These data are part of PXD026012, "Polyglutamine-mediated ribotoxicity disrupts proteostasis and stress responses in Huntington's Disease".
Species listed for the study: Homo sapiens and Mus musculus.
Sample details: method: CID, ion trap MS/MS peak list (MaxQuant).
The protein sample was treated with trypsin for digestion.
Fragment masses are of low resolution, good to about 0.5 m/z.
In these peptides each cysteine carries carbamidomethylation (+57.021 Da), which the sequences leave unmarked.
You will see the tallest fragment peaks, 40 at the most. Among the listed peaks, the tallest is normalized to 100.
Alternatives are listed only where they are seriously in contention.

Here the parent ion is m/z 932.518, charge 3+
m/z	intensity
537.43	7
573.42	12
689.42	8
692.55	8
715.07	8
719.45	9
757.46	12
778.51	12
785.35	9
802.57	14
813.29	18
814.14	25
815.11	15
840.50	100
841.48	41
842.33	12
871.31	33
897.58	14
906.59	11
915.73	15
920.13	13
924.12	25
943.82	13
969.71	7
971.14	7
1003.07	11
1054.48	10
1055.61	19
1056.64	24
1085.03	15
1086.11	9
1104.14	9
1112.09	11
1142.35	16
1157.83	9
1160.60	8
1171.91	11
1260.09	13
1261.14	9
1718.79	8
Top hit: IYVAELIQQLQQQALSEPAVVQK(+43.01)R (confidence 40%)
Observed mass: 2794.532 Da
Annotation: y4 573.42; b6 689.42; b13^2+ 778.51; b7 802.57; y14^2+ 813.29; b14^2+ 814.14; y7 840.50; y7 isotope 841.48; y18^2+ 1054.48; y9 1056.64; b20^2+ 1112.09; y22^2+ 1260.09